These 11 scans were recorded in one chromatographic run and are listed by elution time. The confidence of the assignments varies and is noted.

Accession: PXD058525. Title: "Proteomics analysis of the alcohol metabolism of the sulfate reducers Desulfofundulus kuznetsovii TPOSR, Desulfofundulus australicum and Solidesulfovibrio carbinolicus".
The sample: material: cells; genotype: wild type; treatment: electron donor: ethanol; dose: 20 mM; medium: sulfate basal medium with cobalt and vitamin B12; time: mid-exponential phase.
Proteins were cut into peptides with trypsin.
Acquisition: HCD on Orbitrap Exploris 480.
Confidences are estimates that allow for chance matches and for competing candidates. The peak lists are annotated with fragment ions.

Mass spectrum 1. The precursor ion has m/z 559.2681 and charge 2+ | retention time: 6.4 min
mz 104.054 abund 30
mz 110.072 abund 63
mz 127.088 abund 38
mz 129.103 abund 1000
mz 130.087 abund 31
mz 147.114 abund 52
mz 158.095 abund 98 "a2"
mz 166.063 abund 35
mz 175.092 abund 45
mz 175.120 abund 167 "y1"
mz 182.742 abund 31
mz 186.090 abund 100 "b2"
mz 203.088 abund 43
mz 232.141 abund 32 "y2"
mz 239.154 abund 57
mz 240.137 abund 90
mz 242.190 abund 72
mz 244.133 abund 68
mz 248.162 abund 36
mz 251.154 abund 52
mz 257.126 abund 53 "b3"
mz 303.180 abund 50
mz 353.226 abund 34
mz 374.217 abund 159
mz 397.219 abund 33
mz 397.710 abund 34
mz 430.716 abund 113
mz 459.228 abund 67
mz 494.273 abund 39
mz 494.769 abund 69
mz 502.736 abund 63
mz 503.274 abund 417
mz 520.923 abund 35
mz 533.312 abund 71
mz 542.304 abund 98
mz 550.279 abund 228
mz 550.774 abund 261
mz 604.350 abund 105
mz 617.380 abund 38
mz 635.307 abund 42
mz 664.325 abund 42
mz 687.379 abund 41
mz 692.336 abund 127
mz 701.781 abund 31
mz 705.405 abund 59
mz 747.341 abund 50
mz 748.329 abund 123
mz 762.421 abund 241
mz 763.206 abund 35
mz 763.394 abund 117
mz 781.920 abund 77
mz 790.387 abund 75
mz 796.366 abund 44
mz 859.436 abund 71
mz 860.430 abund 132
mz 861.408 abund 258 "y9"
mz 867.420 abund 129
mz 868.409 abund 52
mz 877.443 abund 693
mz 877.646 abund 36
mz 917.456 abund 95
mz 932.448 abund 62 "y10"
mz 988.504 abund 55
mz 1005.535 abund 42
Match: NAAAGTAEAEGR - 0.90
Chemical formula: C43H72N16O19
Protein: Thymidylate kinase (tmk, A0A4P6HQ21)

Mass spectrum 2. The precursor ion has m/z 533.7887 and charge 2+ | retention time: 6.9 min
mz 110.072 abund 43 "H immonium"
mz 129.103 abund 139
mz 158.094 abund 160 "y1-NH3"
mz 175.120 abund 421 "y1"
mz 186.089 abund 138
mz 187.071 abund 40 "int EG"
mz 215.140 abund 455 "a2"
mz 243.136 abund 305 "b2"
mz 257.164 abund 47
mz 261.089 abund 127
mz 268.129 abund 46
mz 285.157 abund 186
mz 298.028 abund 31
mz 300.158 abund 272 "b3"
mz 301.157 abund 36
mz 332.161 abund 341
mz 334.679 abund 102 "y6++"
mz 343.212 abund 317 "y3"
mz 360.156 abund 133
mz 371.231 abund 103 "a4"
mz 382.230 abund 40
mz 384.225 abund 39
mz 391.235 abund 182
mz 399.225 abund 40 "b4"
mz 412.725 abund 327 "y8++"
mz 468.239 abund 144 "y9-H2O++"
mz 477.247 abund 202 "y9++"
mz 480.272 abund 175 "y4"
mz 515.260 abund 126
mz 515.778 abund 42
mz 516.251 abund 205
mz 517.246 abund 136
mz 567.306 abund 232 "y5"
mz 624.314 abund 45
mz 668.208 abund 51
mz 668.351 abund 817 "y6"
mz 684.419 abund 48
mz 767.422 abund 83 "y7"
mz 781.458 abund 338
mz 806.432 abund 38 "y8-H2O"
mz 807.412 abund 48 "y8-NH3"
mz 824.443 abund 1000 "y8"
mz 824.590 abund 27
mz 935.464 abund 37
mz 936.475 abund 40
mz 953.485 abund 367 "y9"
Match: IEGVTSHPAR - 0.99
Chemical formula: C45H75N15O15
Protein: Phosphoribosylglycinamide synthetase (C3Y92_20380, A0A4P6HQM1)

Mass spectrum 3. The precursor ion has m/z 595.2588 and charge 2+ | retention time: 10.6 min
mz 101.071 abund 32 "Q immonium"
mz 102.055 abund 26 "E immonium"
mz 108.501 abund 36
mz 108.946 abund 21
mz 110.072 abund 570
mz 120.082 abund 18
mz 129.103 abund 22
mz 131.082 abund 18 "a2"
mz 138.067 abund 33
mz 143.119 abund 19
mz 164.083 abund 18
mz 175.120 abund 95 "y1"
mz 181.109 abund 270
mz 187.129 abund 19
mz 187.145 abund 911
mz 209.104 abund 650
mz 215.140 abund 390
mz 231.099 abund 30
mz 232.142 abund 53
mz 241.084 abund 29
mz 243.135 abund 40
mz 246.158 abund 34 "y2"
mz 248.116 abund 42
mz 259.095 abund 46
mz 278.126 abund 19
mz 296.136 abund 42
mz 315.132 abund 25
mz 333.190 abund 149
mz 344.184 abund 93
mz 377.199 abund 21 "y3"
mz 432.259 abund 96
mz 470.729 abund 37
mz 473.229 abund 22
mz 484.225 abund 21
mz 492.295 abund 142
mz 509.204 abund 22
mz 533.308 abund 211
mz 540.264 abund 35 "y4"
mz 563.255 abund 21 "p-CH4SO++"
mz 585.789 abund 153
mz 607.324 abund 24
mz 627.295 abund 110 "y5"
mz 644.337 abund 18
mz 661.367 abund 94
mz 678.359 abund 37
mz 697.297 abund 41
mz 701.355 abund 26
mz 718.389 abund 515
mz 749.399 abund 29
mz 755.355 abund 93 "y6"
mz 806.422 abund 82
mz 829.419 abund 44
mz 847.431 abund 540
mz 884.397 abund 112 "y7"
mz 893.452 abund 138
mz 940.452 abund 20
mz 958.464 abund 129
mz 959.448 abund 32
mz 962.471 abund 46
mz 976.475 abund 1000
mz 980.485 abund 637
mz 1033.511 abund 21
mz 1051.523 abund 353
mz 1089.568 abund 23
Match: ASM[Oxidation]EQSYMAR - 0.90
Chemical formula: C47H76N14O18S2
Protein: Pyruvate:ferredoxin oxidoreductase (nifJ, A0A4P6HK05)
Another precursor seems to contribute: HASSGAADFVAR (2+, m/z 594.79): 209.104 b2, 296.136 b3, 492.295 y4, 607.324 y5, 678.359 y6, 697.297 b8, 749.399 y7, 806.422 y8, 893.452 y9, 980.485 y10, 1051.523 y11

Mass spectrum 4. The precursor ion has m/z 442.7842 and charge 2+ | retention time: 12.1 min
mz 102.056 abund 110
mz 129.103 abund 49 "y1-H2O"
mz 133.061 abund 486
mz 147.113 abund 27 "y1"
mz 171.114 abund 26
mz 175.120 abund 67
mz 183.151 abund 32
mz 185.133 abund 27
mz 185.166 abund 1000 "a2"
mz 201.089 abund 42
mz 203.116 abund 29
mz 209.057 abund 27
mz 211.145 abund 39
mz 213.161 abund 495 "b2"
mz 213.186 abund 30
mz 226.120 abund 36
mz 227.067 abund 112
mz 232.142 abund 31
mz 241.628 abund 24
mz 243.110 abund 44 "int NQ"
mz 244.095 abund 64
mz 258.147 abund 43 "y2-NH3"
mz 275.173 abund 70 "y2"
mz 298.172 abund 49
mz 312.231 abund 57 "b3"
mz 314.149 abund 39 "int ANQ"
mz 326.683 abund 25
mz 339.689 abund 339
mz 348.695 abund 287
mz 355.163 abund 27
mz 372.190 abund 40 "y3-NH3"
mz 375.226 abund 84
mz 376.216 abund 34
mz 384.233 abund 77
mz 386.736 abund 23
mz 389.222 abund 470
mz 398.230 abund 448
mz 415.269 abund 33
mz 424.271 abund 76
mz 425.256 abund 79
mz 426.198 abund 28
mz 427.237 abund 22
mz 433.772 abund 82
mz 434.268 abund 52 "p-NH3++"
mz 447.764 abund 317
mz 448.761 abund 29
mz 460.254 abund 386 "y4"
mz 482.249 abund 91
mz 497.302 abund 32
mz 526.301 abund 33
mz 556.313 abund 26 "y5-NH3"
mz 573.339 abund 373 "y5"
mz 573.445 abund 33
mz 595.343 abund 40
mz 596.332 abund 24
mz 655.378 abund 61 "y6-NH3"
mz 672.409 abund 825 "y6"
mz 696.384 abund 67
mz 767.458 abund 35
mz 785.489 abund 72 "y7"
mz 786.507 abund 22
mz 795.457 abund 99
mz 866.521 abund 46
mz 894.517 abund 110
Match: VIVIANQK - 0.99
Chemical formula: C40H73N11O11
Protein: ParA family protein (C3Y92_00065, A0A4V0YQB5)
Another precursor seems to contribute: RTSHITVVVAEN (3+, m/z 442.58): 133.061 y1, 482.249 b4, 696.384 b6, 795.457 b7, 894.517 b8

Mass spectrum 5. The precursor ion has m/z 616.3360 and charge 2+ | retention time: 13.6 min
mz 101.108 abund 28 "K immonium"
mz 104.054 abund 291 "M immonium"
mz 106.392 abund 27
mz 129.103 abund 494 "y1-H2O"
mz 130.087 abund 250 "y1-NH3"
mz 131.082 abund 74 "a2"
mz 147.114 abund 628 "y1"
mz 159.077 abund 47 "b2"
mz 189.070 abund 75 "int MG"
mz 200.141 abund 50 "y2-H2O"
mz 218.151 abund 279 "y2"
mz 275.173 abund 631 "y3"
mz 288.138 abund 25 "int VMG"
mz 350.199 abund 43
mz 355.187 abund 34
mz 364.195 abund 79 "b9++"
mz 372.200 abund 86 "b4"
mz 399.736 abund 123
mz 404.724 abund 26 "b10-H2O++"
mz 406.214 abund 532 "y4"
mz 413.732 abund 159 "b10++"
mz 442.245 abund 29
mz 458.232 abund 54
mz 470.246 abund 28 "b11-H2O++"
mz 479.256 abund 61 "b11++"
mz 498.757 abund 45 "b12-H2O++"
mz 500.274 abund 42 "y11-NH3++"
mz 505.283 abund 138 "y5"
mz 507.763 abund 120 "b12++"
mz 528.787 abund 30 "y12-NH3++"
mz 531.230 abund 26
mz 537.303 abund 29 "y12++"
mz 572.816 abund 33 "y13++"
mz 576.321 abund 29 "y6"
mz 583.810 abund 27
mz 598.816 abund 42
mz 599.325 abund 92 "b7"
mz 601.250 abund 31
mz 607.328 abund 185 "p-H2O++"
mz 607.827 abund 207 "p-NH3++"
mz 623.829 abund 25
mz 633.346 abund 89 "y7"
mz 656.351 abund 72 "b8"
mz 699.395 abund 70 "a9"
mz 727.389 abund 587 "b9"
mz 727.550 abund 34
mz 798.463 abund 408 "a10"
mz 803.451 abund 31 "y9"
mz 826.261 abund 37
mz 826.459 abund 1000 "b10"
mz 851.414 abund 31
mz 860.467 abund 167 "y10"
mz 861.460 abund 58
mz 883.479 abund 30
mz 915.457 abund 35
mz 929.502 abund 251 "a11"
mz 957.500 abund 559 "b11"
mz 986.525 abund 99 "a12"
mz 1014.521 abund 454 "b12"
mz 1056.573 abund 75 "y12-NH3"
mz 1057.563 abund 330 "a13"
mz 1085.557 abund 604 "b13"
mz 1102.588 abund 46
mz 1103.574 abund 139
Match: SAGRGGLGAVMGAK - 0.99
Chemical formula: C50H90N18O16S
Protein: Aldehyde ferredoxin oxidoreductase (C3Y92_00790, A0A4V0YQC8)

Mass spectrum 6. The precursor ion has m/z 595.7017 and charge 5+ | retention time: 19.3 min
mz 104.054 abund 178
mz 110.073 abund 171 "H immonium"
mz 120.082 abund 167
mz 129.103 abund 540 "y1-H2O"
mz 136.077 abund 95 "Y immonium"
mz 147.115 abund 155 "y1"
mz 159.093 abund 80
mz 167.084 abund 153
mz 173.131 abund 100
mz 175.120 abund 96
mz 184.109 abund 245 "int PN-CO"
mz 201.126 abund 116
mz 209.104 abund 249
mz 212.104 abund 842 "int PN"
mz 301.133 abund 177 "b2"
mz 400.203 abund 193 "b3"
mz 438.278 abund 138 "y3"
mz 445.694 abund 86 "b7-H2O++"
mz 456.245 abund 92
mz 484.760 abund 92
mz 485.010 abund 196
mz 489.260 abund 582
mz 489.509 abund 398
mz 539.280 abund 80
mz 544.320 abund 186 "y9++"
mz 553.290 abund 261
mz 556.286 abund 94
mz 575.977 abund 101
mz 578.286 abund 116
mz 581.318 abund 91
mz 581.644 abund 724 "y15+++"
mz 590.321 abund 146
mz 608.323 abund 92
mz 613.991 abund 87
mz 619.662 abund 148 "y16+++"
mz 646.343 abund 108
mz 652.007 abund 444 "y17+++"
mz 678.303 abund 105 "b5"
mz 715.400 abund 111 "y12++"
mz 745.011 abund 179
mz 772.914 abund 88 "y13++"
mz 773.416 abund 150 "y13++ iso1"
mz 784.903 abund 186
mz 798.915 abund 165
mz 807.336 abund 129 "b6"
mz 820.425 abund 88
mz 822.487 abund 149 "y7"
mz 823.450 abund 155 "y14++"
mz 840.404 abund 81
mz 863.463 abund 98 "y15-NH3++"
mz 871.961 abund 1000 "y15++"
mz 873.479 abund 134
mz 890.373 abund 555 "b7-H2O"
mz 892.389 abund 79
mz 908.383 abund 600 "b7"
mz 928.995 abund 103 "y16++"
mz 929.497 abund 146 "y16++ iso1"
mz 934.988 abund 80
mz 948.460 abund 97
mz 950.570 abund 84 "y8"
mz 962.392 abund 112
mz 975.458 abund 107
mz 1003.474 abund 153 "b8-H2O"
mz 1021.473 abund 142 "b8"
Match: YHVYDETIPNPTDENVHKGVEVYKK - 0.99
Chemical formula: C134H200N34O43
Protein: L-threonine dehydrogenase (C3Y92_00550, A0A4P6HFU0)

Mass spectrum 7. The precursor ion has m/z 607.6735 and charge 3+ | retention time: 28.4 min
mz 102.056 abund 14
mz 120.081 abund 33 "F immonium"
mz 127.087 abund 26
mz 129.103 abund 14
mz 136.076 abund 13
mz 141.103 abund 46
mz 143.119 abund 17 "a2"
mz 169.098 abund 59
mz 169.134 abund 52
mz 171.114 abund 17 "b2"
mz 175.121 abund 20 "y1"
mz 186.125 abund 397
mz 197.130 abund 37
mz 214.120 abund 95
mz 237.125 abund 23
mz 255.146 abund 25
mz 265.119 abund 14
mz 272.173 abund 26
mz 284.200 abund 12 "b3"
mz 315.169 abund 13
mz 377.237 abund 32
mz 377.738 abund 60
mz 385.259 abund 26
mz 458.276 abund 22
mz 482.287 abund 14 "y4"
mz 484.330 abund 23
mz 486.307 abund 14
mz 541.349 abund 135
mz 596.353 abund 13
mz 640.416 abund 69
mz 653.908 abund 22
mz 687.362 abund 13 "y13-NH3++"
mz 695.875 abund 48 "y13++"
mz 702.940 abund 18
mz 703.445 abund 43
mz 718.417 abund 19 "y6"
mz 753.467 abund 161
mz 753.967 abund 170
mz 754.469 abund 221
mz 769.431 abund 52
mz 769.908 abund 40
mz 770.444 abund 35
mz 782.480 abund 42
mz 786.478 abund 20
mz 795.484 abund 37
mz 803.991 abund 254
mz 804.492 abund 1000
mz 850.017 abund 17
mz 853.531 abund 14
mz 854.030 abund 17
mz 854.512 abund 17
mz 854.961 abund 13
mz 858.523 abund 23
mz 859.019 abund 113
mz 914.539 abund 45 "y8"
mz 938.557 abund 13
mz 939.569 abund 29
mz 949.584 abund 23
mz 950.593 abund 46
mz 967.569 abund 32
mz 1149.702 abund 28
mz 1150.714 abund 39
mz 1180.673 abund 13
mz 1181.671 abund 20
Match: IGIFGGTFNPVHVAHVR - 0.90
Chemical formula: C85H129N25O20
Protein: Probable nicotinate-nucleotide adenylyltransferase (nadD, A0A4P6HKE0)
Another precursor seems to contribute: NVTTVRPIGIEVGVLPR (3+, m/z 607.37): 214.120 b2, 272.173 y2, 315.169 b3, 385.259 y3, 484.330 y4, 541.349 y5, 640.416 y6, 939.569 y9, 1149.702 y11, 1180.673 b11

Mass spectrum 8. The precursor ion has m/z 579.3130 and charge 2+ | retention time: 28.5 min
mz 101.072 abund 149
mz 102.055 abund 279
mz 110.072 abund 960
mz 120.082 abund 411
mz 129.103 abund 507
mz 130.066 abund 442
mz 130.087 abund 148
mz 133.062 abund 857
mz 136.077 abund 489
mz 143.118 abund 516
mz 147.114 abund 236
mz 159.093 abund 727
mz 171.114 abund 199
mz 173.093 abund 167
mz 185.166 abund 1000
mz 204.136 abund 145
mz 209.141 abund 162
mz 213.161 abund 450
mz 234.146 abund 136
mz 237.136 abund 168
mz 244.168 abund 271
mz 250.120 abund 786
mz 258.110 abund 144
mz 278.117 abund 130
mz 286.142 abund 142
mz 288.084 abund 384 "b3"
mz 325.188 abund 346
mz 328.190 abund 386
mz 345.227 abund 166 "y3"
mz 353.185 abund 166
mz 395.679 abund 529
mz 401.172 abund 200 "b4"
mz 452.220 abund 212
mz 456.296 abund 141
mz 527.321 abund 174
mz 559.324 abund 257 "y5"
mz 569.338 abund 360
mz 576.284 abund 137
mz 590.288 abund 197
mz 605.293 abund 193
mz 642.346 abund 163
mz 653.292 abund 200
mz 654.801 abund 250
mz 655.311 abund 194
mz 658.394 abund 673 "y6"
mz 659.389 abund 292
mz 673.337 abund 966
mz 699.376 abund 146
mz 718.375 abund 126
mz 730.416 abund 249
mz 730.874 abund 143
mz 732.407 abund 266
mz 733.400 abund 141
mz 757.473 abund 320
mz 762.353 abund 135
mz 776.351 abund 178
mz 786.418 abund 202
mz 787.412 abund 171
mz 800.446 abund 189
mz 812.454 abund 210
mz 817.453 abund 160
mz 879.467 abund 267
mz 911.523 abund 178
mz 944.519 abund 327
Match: DGDLVVVDGLR - 0.90
Chemical formula: C49H84N14O18
Protein: Phosphoenolpyruvate-protein phosphotransferase (ptsP, A0A4P6HNY3)

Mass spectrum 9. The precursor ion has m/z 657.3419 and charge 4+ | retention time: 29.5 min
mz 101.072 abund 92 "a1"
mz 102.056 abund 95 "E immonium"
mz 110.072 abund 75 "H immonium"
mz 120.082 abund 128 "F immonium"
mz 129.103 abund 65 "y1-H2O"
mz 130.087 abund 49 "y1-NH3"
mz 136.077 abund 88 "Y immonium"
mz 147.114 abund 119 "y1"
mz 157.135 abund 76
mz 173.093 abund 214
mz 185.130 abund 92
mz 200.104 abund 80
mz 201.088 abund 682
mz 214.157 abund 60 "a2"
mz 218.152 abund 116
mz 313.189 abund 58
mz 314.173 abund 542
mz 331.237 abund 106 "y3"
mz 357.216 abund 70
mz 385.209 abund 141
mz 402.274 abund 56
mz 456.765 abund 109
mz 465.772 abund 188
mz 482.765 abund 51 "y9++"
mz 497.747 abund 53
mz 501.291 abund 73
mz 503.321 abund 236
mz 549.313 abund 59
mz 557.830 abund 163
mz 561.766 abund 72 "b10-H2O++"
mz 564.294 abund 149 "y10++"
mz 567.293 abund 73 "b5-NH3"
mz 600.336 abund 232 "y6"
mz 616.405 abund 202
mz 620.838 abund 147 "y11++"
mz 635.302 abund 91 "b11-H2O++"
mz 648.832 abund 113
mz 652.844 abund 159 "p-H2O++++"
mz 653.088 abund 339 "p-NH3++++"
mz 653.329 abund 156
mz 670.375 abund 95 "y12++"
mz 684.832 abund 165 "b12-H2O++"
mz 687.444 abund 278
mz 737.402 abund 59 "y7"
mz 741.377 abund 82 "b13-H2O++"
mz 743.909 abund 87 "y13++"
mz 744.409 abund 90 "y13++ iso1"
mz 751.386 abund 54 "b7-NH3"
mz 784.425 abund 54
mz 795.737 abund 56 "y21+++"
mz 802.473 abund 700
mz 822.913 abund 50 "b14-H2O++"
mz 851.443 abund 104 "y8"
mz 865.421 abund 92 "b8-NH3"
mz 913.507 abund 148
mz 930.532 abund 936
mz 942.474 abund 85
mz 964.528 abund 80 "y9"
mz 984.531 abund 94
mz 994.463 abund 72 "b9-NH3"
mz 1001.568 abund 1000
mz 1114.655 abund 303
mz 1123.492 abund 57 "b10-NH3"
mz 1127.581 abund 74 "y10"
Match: QLGREPSNEEFVLYLNHPGDALK - 0.99
Chemical formula: C117H180N32O37
Protein: Pyruvate carboxylase (C3Y92_12890, A0A4P6HN69)
Another precursor seems to contribute: AELAQDAITALAK (2+, m/z 657.87): 201.088 b2, 218.152 y2, 314.173 b3, 385.209 b4, 402.274 y4, 503.321 y5, 616.405 y6, 687.444 y7, 802.473 y8, 930.532 y9, 1001.568 y10, 1114.655 y11

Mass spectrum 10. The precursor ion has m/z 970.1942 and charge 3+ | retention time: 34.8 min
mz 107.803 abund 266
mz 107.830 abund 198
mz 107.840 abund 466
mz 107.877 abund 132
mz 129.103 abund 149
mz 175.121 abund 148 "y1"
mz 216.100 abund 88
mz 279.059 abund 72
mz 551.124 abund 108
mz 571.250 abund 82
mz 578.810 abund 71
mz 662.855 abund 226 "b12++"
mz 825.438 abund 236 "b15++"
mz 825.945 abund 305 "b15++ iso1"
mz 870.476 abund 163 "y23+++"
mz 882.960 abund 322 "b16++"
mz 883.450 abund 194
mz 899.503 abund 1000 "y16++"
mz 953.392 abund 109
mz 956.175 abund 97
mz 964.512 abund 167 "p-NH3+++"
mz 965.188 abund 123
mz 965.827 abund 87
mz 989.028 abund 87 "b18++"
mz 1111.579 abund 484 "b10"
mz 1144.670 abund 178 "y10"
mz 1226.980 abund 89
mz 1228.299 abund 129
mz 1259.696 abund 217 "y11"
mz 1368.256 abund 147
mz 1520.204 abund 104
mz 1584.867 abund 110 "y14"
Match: VAELRQEVADGRPLDDVLPETFAIVR - 0.60; something else - 0.40

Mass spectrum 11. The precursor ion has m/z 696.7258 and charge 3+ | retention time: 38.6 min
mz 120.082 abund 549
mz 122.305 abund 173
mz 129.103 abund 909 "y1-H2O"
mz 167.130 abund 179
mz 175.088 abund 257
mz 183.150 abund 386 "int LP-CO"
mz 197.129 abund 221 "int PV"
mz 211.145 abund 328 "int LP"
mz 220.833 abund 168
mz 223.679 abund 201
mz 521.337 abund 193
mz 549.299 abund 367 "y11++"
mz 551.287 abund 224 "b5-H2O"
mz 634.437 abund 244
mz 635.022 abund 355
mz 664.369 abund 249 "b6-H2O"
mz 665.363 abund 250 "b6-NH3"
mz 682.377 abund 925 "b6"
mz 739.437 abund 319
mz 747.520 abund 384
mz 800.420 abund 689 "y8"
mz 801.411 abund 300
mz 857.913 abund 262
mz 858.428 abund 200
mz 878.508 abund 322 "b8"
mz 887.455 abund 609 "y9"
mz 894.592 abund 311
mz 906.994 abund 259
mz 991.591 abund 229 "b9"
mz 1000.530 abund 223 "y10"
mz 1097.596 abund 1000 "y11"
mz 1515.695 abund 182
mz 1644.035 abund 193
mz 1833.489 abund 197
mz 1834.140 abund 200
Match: QEPTLLPVLPLSPAEAGEVK - 0.90
Chemical formula: C95H158N22O30
Protein: ATP synthase gamma chain (atpG, A0A4P6HS73)